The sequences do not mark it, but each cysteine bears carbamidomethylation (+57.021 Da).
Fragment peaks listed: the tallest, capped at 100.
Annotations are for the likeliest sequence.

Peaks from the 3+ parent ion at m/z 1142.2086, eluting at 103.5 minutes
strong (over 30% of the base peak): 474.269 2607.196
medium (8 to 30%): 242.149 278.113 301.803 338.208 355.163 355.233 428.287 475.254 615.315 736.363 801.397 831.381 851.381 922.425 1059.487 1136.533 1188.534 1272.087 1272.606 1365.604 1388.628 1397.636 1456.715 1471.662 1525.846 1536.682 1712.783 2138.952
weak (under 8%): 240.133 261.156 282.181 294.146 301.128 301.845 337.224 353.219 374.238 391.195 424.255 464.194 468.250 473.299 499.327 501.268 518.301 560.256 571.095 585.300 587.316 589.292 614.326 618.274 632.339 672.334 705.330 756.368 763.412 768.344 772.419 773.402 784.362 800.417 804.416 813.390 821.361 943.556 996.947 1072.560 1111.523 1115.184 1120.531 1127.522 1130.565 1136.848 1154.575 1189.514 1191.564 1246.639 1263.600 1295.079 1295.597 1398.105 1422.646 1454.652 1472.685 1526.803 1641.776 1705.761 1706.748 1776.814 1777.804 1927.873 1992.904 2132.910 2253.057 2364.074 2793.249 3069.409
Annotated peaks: 242.149 (b2) | 278.113 (int. YN) | 301.128 (int. NW) | 337.224 (b3-H2O) | 338.208 (b3-NH3) | 355.163 (int. PEQ) | 355.233 (b3) | 391.195 (int. IYN) | 464.194 (int. YNW) | 474.269 (y4) | 501.268 (b4-NH3) | 518.301 (b4) | 589.292 (y5) | 614.326 (b5-H2O) | 615.315 (b5-NH3) | 632.339 (b5) | 736.363 (y6) | 768.344 (y13 2+) | 800.417 (b6-H2O) | 801.397 (b6-NH3) | 851.381 (y7) | 922.425 (y8) | 996.947 (y18 2+) | 1059.487 (y9) | 1136.533 (precursor-NH3 3+) | 1154.575 (b9-H2O) | 1188.534 (y10) | 1295.079 (y23-H2O 2+) | 1295.597 (y23-NH3 2+) | 1388.628 (y12) | 1641.776 (y15-CH4SO) | 1705.761 (y15) | 1776.814 (y16) | 1777.804 (y16 isotope) | 1992.904 (y18) | 2253.057 (y20) | 2364.074 (y21-NH3) | 2607.196 (y23) | 2793.249 (y24)
Best candidate: QLIYNWPEQLFTDAGIM[Oxidation]SIEHADFDGIER
Conf.: confident, 99%
Lower-ranked matches: nothing close
Modified residues: oxidation on M17
Formula: C154H226N38O49S
Calculated mass: 3423.6082 Da
Explained intensity: 56%
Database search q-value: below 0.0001
Source protein: CCT-beta (SMACR_03648, A0A8S9A137)
Organism: Sordaria macrospora
Measured neutral mass: 3423.604 Da
Residues whose order the peaks leave open: Q1-L2, P7-Q9, L10-F11, T12-D13, G15-I16, S18-I19, G26-R29

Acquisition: The material is from Sordaria macrospora. The digesting enzyme was trypsin.